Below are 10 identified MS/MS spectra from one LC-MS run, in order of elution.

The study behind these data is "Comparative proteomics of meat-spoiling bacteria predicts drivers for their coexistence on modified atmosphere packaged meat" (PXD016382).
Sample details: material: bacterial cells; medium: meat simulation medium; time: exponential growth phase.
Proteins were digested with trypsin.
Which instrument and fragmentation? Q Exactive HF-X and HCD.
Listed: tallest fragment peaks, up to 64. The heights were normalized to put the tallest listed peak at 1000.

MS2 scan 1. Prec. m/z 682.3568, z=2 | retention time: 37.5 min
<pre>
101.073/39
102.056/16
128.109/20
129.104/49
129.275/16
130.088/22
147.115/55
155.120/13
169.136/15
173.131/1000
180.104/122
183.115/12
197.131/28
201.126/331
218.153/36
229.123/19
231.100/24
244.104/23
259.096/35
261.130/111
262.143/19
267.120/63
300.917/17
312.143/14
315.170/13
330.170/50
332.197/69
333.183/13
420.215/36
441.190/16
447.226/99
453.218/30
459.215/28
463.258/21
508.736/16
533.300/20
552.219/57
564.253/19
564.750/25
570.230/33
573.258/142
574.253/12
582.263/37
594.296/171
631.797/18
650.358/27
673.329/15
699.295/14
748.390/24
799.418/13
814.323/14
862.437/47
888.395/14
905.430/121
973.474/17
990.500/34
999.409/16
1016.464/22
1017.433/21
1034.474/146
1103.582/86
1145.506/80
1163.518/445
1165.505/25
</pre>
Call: LM[Oxidation]LQNSQLSADK, very likely
Formula: C56H98N16O21S | Calculated mass: 1362.6813 Da | Protein's organism: Leuconostoc gelidum | Precursor neutral mass: 1362.699 Da
Fragment ions: [(101.073, "Q immonium"), (129.104, "y1-H2O"), (130.088, "y1-NH3"), (147.115, "y1"), (197.131, "b2-CH4SO"), (261.130, "b2"), (262.143, "y2"), (315.170, "y3-H2O"), (333.183, "y3"), (420.215, "y4"), (533.300, "y5"), (650.358, "precursor-CH4SO^2+"), (748.390, "y7"), (862.437, "y8"), (973.474, "y9-NH3"), (990.500, "y9"), (1103.582, "y10")]

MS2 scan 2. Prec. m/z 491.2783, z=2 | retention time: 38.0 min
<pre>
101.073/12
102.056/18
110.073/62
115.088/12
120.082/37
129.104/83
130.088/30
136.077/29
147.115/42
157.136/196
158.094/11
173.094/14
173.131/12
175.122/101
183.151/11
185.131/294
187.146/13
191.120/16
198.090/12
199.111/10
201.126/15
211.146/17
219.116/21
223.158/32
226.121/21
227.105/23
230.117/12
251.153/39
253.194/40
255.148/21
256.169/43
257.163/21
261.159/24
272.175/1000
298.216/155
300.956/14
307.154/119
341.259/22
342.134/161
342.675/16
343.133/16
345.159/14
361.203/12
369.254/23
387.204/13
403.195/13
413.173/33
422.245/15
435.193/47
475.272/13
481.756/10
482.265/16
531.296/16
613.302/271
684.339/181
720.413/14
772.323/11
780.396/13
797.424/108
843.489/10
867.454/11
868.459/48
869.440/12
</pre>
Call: LAIAPEDPR, near certain
Formula: C43H72N12O14 | Calculated mass: 980.5291 Da | Protein's organism: Leuconostoc gelidum | Precursor neutral mass: 980.542 Da
Fragment ions: [(102.056, "E immonium"), (157.136, "a2"), (158.094, "y1-NH3"), (175.122, "y1"), (185.131, "b2"), (199.111, "int PE-CO"), (227.105, "int PE"), (255.148, "y2-NH3"), (256.169, "int AIA"), (272.175, "y2"), (298.216, "b3"), (307.154, "y5^2+"), (341.259, "a4"), (342.134, "int PED"), (342.675, "y6^2+"), (369.254, "b4"), (387.204, "y3"), (413.173, "int APED"), (613.302, "y5"), (684.339, "y6"), (780.396, "y7-NH3"), (797.424, "y7"), (868.459, "y8")]

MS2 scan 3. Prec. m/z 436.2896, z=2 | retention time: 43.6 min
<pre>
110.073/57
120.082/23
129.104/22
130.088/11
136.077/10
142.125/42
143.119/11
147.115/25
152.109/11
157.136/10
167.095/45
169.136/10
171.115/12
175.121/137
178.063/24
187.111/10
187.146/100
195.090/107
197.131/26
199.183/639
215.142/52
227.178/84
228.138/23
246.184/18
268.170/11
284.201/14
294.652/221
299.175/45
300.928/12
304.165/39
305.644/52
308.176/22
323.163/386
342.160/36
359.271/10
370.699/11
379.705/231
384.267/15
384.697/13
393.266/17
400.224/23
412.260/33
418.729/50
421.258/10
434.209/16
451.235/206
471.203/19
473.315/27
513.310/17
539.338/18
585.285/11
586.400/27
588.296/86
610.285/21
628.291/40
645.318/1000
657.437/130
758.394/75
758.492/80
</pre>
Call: ITAINIVK, very likely
Formula: C40H74N10O11 | Calculated mass: 870.5539 Da | Protein's organism: Leuconostoc gelidum | Precursor neutral mass: 870.565 Da
Fragment ions: [(129.104, "y1-H2O"), (130.088, "y1-NH3"), (147.115, "y1"), (187.146, "a2"), (197.131, "b2-H2O"), (215.142, "b2"), (246.184, "y2"), (268.170, "b3-H2O"), (359.271, "y3"), (473.315, "y4"), (513.310, "b5"), (586.400, "y5"), (657.437, "y6"), (758.492, "y7")]

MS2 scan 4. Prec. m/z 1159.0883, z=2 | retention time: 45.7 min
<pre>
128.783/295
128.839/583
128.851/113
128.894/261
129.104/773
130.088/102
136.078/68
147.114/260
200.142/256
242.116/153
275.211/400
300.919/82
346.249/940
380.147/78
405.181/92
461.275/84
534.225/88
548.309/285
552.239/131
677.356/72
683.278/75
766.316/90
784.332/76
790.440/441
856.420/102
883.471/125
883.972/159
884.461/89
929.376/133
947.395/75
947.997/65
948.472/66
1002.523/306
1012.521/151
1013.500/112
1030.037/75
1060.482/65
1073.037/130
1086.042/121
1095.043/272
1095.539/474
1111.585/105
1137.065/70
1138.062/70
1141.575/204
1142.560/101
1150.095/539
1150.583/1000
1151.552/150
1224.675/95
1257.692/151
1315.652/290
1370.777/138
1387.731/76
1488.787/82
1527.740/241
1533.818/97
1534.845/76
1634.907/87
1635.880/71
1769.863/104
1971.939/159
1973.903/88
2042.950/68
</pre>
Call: ATSYEMTYIVRPDLESDAKK, near certain
Formula: C101H161N25O35S | Calculated mass: 2316.1308 Da | Precursor neutral mass: 2316.162 Da
Fragment ions: [(129.104, "y1-H2O"), (130.088, "y1-NH3"), (136.078, "Y immonium"), (147.114, "y1"), (200.142, "int AK"), (242.116, "b3-H2O"), (275.211, "y2"), (346.249, "y3"), (380.147, "int SYE"), (405.181, "b4-H2O"), (461.275, "y4"), (534.225, "b5-H2O"), (548.309, "y5"), (552.239, "b5"), (677.356, "y6"), (683.278, "b6"), (766.316, "b7-H2O"), (784.332, "b7"), (790.440, "y7"), (883.471, "y15^2+"), (883.972, "y15^2+ isotope"), (929.376, "b8-H2O"), (947.395, "b8"), (947.997, "y16^2+"), (1002.523, "y9"), (1060.482, "b9"), (1073.037, "y18^2+"), (1086.042, "b19^2+"), (1150.095, "precursor-H2O^2+"), (1150.583, "precursor-NH3^2+"), (1257.692, "y11"), (1315.652, "b11"), (1370.777, "y12"), (1527.740, "b13"), (1634.907, "y14"), (1769.863, "b15"), (1971.939, "b17"), (2042.950, "b18")]

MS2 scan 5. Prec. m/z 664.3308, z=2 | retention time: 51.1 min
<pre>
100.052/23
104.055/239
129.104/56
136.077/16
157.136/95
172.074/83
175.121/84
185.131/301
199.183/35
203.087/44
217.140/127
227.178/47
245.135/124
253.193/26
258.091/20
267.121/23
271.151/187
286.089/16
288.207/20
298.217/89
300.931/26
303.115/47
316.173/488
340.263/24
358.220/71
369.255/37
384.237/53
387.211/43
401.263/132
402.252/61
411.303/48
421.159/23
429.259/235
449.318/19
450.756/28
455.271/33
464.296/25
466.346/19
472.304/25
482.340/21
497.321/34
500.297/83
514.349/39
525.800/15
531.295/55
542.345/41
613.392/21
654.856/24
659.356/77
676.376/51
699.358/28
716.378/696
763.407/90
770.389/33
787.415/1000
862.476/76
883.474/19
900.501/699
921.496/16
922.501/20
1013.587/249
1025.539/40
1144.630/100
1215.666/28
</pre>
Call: GNMYVSPDGFLK, very likely
Formula: C60H90N14O18S | Calculated mass: 1326.6278 Da | Protein's organism: Leuconostoc gasicomitatum | Precursor neutral mass: 1326.647 Da
Fragment ions: [(104.055, "M immonium"), (129.104, "y1-H2O"), (136.077, "Y immonium"), (172.074, "b2"), (286.089, "b3-NH3"), (303.115, "b3"), (464.296, "y4"), (659.356, "y6-NH3"), (676.376, "y6"), (763.407, "y7"), (862.476, "y8"), (1025.539, "y9")]
Further peaks fit a co-eluting peptide: LAMLLAGQENIR, 2+, precursor 664.88. Ions: y1 175.121, b2 185.131, y2 288.207, b3 316.173, y3 402.252, b4 429.259, y4 531.295, b5 542.345, y6 716.378, y7 787.415, y8 900.501, y9 1013.587, y10 1144.630, y11 1215.666

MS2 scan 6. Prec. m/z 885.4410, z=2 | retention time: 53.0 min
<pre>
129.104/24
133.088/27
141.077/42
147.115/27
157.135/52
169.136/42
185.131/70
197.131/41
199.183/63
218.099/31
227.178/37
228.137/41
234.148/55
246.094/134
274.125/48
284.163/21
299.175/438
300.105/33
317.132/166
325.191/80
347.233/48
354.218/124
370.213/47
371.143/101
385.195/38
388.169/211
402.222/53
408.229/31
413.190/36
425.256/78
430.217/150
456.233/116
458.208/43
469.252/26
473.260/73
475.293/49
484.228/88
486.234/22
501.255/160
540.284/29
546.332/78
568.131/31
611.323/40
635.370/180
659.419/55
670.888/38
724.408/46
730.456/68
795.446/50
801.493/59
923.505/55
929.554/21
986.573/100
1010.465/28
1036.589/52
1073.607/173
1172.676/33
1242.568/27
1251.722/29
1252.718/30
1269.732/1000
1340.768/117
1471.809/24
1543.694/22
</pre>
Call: IIETATMTEFFSHDK, very likely
Formula: C79H120N18O26S | Calculated mass: 1768.8342 Da | Precursor neutral mass: 1768.867 Da
Fragment ions: [(129.104, "y1-H2O"), (147.115, "y1"), (199.183, "a2"), (227.178, "b2"), (486.234, "y4"), (1010.465, "y8"), (1242.568, "y10"), (1543.694, "y13")]

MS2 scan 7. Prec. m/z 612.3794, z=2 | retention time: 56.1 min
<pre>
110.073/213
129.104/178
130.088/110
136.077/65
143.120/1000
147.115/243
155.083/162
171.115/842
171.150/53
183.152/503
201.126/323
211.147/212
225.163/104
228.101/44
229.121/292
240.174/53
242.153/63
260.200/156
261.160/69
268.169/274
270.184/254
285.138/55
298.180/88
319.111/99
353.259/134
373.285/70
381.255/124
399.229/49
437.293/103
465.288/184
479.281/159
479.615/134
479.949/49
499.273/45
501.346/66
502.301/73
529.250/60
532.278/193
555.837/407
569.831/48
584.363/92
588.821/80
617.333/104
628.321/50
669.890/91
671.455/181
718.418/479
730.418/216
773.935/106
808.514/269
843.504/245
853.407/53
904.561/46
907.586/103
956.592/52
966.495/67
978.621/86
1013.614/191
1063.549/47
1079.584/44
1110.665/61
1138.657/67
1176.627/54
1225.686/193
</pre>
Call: IPGIILDLQGGK, near certain
Formula: C56H98N14O16 | Calculated mass: 1222.7285 Da | Protein's organism: Leuconostoc gelidum | Precursor neutral mass: 1222.744 Da
Fragment ions: [(129.104, "y1-H2O"), (130.088, "y1-NH3"), (147.115, "y1"), (183.152, "a2"), (211.147, "b2"), (240.174, "a3"), (261.160, "y3"), (268.169, "b3"), (353.259, "a4"), (381.255, "b4"), (502.301, "y5"), (555.837, "y11^2+"), (617.333, "y6"), (730.418, "y7"), (843.504, "y8"), (956.592, "y9"), (1013.614, "y10"), (1110.665, "y11")]

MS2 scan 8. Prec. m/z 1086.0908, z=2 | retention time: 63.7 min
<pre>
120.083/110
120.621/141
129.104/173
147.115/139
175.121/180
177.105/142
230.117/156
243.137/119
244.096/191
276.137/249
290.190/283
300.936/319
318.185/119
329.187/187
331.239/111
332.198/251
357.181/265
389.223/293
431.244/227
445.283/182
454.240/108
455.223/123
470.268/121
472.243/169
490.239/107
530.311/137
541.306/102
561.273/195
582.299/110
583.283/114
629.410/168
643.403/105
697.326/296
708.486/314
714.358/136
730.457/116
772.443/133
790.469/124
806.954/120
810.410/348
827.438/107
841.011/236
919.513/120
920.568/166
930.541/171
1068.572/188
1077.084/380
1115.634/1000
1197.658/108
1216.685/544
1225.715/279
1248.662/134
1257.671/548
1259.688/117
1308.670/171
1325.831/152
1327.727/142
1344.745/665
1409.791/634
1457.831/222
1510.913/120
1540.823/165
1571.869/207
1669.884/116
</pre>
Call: QTLEQNIQTPVEFLVNAAR, near certain
Formula: C95H155N27O31 | Calculated mass: 2170.1382 Da | Precursor neutral mass: 2170.167 Da
Fragment ions: [(120.083, "F immonium"), (175.121, "y1"), (230.117, "b2"), (431.244, "y4"), (454.240, "b4-H2O"), (455.223, "b4-NH3"), (472.243, "b4"), (530.311, "y5"), (582.299, "b5-H2O"), (583.283, "b5-NH3"), (643.403, "y6"), (697.326, "b6-NH3"), (714.358, "b6"), (790.469, "y7"), (810.410, "b7-NH3"), (827.438, "b7"), (919.513, "y8"), (1077.084, "precursor-H2O^2+"), (1115.634, "y10"), (1216.685, "y11"), (1327.727, "y12-NH3"), (1344.745, "y12"), (1457.831, "y13"), (1571.869, "y14")]
Further peaks fit a co-eluting peptide: FQLLEMPAEQVIAQGVIER, 2+, precursor 1086.10. Ions: b2 276.137, b3 389.223, y7 772.443, y13 1409.791, y15 1669.884

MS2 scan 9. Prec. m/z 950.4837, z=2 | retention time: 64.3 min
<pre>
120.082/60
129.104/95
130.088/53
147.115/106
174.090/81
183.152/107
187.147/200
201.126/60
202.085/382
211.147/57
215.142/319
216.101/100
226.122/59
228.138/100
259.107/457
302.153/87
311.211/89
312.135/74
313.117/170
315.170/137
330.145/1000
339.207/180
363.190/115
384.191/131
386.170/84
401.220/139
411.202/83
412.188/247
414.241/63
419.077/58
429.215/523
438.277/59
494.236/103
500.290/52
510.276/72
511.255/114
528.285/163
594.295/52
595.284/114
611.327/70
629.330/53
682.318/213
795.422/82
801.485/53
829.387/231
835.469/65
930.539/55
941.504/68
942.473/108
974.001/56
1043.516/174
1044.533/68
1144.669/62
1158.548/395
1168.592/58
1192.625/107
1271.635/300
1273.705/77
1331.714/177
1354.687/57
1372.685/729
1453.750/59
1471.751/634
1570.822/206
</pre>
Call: NSGAVVTLDTLFSTMSEK, near certain
Formula: C81H134N20O30S | Calculated mass: 1898.9295 Da | Precursor neutral mass: 1898.953 Da
Fragment ions: [(120.082, "F immonium"), (129.104, "y1-H2O"), (130.088, "y1-NH3"), (147.115, "y1"), (174.090, "a2"), (187.147, "int TL-CO"), (201.126, "int VT"), (202.085, "b2"), (215.142, "int TL"), (216.101, "int SGA"), (228.138, "int GAV"), (259.107, "b3"), (312.135, "b4-H2O"), (313.117, "b4-NH3"), (315.170, "int SGAV"), (330.145, "b4"), (363.190, "y3"), (401.220, "a5"), (411.202, "b5-H2O"), (412.188, "b5-NH3"), (429.215, "b5"), (494.236, "y4"), (500.290, "a6"), (510.276, "b6-H2O"), (511.255, "b6-NH3"), (528.285, "b6"), (595.284, "y5"), (611.327, "b7-H2O"), (629.330, "b7"), (682.318, "y6"), (829.387, "y7"), (942.473, "y8"), (1043.516, "y9"), (1158.548, "y10"), (1271.635, "y11"), (1372.685, "y12"), (1453.750, "y13-H2O"), (1471.751, "y13"), (1570.822, "y14")]

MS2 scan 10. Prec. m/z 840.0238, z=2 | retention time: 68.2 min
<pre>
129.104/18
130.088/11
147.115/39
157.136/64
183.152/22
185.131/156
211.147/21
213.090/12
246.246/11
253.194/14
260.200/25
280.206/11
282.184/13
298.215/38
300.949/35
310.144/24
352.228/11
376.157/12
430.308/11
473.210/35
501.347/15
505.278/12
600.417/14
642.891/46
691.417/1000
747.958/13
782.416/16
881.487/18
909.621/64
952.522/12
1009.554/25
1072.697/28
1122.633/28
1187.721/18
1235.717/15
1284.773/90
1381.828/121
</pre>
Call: AILPPDYPLVVAGLLK, near certain
Formula: C82H135N17O20 | Calculated mass: 1678.0069 Da | Protein's organism: Leuconostoc gelidum | Precursor neutral mass: 1678.033 Da
Fragment ions: [(129.104, "y1-H2O"), (130.088, "y1-NH3"), (147.115, "y1"), (157.136, "a2"), (183.152, "int LP-CO"), (185.131, "b2"), (211.147, "int LP"), (213.090, "int PD"), (260.200, "y2"), (280.206, "b3-H2O"), (298.215, "b3"), (310.144, "int PPD"), (376.157, "int PDY"), (430.308, "y4"), (473.210, "int PPDY"), (501.347, "y5"), (600.417, "y6"), (642.891, "y12^2+"), (691.417, "y13^2+"), (747.958, "y14^2+"), (909.621, "y9"), (1072.697, "y10"), (1187.721, "y11"), (1284.773, "y12"), (1381.828, "y13")]